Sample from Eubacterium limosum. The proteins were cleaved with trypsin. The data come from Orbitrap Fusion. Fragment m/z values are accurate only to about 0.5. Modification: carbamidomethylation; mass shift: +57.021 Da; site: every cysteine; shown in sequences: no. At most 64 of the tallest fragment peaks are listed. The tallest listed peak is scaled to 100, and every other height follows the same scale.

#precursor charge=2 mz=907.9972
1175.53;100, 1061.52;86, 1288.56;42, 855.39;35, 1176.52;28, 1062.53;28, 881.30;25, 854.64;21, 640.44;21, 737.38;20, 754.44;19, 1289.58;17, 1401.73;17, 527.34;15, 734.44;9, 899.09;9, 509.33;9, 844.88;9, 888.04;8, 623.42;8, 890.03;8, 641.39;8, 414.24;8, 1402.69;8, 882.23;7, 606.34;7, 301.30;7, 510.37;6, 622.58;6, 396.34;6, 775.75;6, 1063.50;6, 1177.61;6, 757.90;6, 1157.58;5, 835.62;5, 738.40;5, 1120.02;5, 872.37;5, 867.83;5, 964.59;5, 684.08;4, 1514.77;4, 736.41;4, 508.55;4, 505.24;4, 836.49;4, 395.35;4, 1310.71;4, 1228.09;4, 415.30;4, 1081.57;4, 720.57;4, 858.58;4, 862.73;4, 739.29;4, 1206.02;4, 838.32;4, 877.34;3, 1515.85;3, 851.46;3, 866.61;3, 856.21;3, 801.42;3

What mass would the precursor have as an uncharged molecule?
Computed: 1813.980 Da. Method: (m/z − 1.00728) × 2.

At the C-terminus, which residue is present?
Lysine [K].

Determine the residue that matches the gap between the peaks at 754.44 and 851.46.
The gap is 97.02, which matches proline (P), residue mass 97.05.

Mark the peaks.
505.24 = y5, 606.34 = y6, 734.44 = y8, 964.59 = y10, 1061.52 = y11, 1175.53 = y12, 1288.56 = y13, 1401.73 = y14, 1514.77 = y15, 757.90 = y15++, 414.24 = b4, 527.34 = b5, 640.44 = b6, 754.44 = b7, 851.46 = b8, 1081.57 = b10, 1310.71 = b13, 1157.58 = y12-H2O, 396.34 = b4-H2O, 509.33 = b5-H2O, 623.42 = b6-NH3, 736.41 = b7-H2O, 737.38 = b7-NH3, 899.09 = precursor-H2O++, 641.39 = b6 isotope, 738.40 = b7-NH3 isotope, 1062.53 = y11 isotope, 1176.52 = y12 isotope, 1289.58 = y13 isotope, 1402.69 = y14 isotope, 1515.85 = y15 isotope

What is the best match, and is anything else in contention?
1. NSVLIINPETGATTGSLK | firm

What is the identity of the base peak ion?
m/z 1175.53, ion y12, the last 12 residues (NPETGATTGSLK), charge 1+.

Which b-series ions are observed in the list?
b4, b5, b6, b7, b8, b10 and b13.

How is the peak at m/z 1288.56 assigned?
m/z 1288.56 is labelled y13, which refers to the last 13 residues (INPETGATTGSLK), charge 1+.